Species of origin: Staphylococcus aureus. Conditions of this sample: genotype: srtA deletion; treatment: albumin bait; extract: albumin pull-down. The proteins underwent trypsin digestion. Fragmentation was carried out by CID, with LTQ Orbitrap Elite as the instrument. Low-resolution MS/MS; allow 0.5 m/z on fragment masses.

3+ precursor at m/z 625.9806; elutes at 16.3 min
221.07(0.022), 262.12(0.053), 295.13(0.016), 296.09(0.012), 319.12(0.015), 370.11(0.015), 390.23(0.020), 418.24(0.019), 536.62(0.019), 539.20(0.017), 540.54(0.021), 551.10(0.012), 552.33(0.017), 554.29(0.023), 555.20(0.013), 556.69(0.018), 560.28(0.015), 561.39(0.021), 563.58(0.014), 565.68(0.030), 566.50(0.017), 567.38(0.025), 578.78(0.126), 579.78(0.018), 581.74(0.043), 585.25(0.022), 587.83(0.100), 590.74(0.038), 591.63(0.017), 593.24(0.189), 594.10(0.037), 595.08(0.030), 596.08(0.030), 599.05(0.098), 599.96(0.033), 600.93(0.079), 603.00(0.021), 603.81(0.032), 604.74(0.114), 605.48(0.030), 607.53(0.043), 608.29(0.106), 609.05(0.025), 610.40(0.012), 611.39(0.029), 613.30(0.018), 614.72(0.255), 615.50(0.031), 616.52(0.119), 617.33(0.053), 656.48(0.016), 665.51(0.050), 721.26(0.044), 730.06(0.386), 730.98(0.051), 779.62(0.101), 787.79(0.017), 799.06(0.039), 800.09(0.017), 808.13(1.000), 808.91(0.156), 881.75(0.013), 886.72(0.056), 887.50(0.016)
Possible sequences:
1. NM[+15.9949]GVEEQADEVQKVKR 99%
Formula: C76H130N24O29S
Precursor mass error: +2.3 ppm
Bond coverage: 4 of 15
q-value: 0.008
Observed mass: 1874.920 Da
Interpreted peaks: 808.13 is y14(2+), 730.06 is y12(2+), 779.62 is y13(2+), 886.72 is y7, 262.12 is b2